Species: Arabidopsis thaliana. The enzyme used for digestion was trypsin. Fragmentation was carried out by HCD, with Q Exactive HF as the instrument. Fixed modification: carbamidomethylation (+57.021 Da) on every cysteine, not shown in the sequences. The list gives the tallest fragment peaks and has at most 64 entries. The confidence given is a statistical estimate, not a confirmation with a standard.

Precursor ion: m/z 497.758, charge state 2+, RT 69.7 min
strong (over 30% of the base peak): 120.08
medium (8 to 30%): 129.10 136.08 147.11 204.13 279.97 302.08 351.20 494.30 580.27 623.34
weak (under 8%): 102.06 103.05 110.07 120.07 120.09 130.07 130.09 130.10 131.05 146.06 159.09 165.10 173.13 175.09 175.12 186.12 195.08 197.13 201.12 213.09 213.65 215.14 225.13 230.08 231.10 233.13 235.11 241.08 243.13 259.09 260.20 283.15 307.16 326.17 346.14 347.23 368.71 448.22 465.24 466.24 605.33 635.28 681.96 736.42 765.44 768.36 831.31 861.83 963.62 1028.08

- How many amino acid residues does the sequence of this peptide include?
  Length: 8 residues.

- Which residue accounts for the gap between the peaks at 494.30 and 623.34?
  The residue matching the gap of 129.04 is glutamate (E), residue mass 129.04.

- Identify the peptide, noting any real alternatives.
  EEIEFSIK
Assignment confidence: 99%

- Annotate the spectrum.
  - 120.08: immonium F
- 623.34: y5
- 129.10: y1-H2O
- 147.11: y1
- 494.30: y4
- 130.09: y1-NH3
- 736.42: y6
- 347.23: y3
- 605.33: y5-H2O
- 243.13: int. EI
- 215.14: int. EI-CO
- 241.08: b2-H2O
- 102.06: a1
- 260.20: y2
- 259.09: b2
- 231.10: a2
- 368.71: y6++
- 201.12: int. SI
- 235.11: int. FS
- 173.13: int. SI-CO

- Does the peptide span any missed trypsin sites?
  It has none.

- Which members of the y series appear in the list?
  y1, y2, y3, y4, y5 and y6.